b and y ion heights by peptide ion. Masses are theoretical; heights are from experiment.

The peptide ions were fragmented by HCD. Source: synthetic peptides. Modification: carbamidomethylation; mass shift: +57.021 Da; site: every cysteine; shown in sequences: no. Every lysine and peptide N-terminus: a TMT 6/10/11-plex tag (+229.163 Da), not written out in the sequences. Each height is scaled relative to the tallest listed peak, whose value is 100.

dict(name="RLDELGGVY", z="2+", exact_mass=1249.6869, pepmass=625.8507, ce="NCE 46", msms=[(182.081, 65, "y1"), (281.150, 6, "y2"), (372.216, 91, "b4++"), (386.271, 35, "b1"), (428.758, 24, "b5++"), (457.269, 74, "b6++"), (485.780, 32, "b7++"), (499.355, 15, "b2"), (614.382, 100, "b3"), (743.425, 41, "b4"), (856.509, 9, "b5"), (913.530, 32, "b6"), (970.552, 35, "b7")])

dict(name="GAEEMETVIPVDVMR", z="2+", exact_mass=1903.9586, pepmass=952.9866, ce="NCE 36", msms=[(175.119, 45, "y1"), (287.192, 15, "b1"), (306.159, 8, "y2"), (358.229, 14, "b2"), (405.228, 100, "y3"), (487.271, 25, "b3"), (520.255, 5, "y4"), (616.314, 37, "b4"), (716.376, 39, "y6"), (747.354, 19, "b5"), (829.460, 11, "y7"), (876.397, 24, "b6"), (928.528, 7, "y8"), (977.445, 34, "b7"), (1029.576, 15, "y9"), (1076.513, 30, "b8"), (1158.619, 7, "y10"), (1189.597, 21, "b9"), (1289.659, 9, "y11"), (1418.702, 5, "y12"), (1500.745, 2, "b12")])

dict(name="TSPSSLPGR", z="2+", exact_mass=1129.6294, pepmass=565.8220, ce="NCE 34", msms=[(175.119, 67, "y1"), (329.193, 33, "y3"), (331.218, 67, "b1"), (418.250, 67, "b2"), (689.367, 67, "b5"), (713.394, 67, "y7"), (800.426, 33, "y8"), (802.451, 100, "b6")])

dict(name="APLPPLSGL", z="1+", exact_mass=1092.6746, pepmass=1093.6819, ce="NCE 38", msms=[(189.123, 1, "y2"), (276.155, 5, "y3"), (301.207, 57, "b1"), (389.239, 2, "y4"), (398.260, 36, "b2"), (486.292, 21, "y5"), (511.344, 60, "b3"), (583.345, 100, "y6"), (608.397, 4, "b4"), (793.482, 1, "y8"), (818.534, 2, "b6"), (905.566, 1, "b7")])

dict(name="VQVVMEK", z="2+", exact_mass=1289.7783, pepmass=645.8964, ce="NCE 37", msms=[(329.239, 91, "b1"), (376.276, 100, "y1"), (457.297, 95, "b2"), (505.318, 47, "y2"), (556.366, 63, "b3"), (636.359, 72, "y3"), (655.434, 64, "b4"), (735.427, 61, "y4"), (786.474, 32, "b5"), (834.496, 29, "y5"), (915.517, 25, "b6"), (962.554, 45, "y6")])

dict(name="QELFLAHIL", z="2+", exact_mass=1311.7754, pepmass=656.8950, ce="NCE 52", msms=[(357.221, 1, "y6++"), (358.229, 34, "b1"), (487.271, 100, "b2"), (600.355, 80, "b3"), (747.424, 47, "b4"), (860.508, 8, "b5"), (931.545, 1, "b6")])

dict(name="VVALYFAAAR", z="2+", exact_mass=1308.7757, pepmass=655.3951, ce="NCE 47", msms=[(175.119, 100, "y1"), (246.156, 15, "y2"), (317.193, 10, "y3"), (329.239, 80, "b1"), (388.230, 12, "y4"), (428.307, 47, "b2"), (499.344, 65, "b3"), (535.299, 6, "y5"), (612.428, 61, "b4"), (698.362, 5, "y6"), (775.492, 26, "b5"), (811.446, 3, "y7"), (882.483, 5, "y8"), (922.560, 4, "b6"), (981.552, 6, "y9"), (993.597, 1, "b7")])

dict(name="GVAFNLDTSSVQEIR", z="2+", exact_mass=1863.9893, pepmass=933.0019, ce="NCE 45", msms=[(175.119, 64, "y1"), (287.192, 100, "b1"), (288.203, 60, "y2"), (386.260, 79, "b2"), (417.246, 5, "y3"), (457.297, 70, "b3"), (545.304, 6, "y4"), (604.366, 28, "b4"), (644.373, 4, "y5"), (718.409, 48, "b5"), (731.405, 4, "y6"), (818.437, 5, "y7"), (831.493, 8, "b6"), (919.484, 19, "y8"), (946.520, 15, "b7"), (1034.511, 3, "y9"), (1047.567, 2, "b8"), (1134.599, 2, "b9")])

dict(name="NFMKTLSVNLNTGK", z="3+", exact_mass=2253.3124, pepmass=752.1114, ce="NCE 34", msms=[(344.213, 18, "b1"), (376.276, 71, "y1"), (433.297, 29, "y2"), (490.294, 18, "b4++"), (534.345, 29, "y3"), (540.817, 24, "b5++"), (597.359, 35, "b6++"), (640.875, 59, "b7++"), (648.388, 59, "y4"), (690.410, 35, "b8++"), (747.431, 100, "b9++"), (761.472, 18, "y5"), (803.973, 29, "b10++"), (860.995, 24, "b11++"), (875.515, 24, "y6"), (882.526, 6, "y12++"), (956.061, 6, "y13++"), (974.583, 12, "y7"), (1061.615, 12, "y8"), (1275.747, 6, "y10")])

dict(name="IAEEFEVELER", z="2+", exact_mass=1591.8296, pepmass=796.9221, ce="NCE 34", msms=[(175.119, 100, "y1"), (304.162, 8, "y2"), (343.254, 78, "b1"), (414.291, 30, "b2"), (417.246, 47, "y3"), (543.334, 28, "b3"), (546.288, 6, "y4"), (645.357, 31, "y5"), (672.377, 34, "b4"), (774.399, 9, "y6"), (819.445, 20, "b5"), (921.468, 17, "y7"), (948.488, 42, "b6"), (1047.556, 14, "b7"), (1050.510, 13, "y8"), (1176.599, 24, "b8"), (1179.553, 11, "y9"), (1250.590, 39, "y10"), (1289.683, 6, "b9"), (1418.725, 7, "b10")])

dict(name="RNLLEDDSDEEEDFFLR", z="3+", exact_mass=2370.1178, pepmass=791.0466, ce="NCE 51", msms=[(175.119, 100, "y1"), (193.639, 40, "b1++"), (250.661, 60, "b2++"), (288.203, 19, "y2"), (307.203, 20, "b3++"), (363.745, 11, "b4++"), (386.271, 19, "b1"), (428.266, 17, "b5++"), (435.271, 12, "y3"), (485.780, 28, "b6++"), (500.314, 15, "b2"), (543.293, 28, "b7++"), (582.340, 40, "y4"), (586.809, 4, "b8++"), (613.398, 9, "b3"), (644.323, 20, "b9++"), (697.367, 8, "y5"), (708.844, 3, "b10++"), (726.482, 5, "b4"), (826.409, 4, "y6"), (855.525, 4, "b5"), (955.452, 3, "y7"), (970.552, 5, "b6"), (1084.495, 1, "y8"), (1085.579, 4, "b7"), (1287.638, 3, "b9")])